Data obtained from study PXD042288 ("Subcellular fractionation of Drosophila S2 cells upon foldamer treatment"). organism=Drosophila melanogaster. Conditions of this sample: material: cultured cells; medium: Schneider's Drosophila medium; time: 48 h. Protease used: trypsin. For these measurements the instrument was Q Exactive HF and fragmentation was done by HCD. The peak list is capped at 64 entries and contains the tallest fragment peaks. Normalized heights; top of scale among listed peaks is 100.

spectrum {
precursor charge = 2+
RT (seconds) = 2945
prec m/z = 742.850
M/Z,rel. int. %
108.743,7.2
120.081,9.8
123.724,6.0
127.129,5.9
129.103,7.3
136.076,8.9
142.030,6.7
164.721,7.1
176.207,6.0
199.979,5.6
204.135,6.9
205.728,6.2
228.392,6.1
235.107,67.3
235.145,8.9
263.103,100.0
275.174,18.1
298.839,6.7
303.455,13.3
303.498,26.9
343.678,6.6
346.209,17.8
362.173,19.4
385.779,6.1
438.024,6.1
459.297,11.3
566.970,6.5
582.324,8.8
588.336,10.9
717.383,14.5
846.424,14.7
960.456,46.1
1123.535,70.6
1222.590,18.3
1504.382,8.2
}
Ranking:
* DFVYNEEELAAGK [near certain, 99%]
Mods: none
Formula: C66H97N15O24
Backbone bonds with an ion: 10 of 12
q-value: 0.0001
Source protein: V-type proton ATPase subunit C (Vha44, Q9V7N5)
Residues: 699-711
Protein's organism: Drosophila melanogaster
Stretches of unproven order: D1-F2, G12-K13
Assigned peaks: y2 204.14 | y3 275.17 | y4 346.21 | y5 459.30 | y6 588.34 | y7 717.38 | y8 846.42 | y9 960.46 | y10 1123.54 | y11 1222.59 | b2 263.10 | b3 362.17 | y1-H2O 129.10 | a2 235.11 | F immonium 120.08 | Y immonium 136.08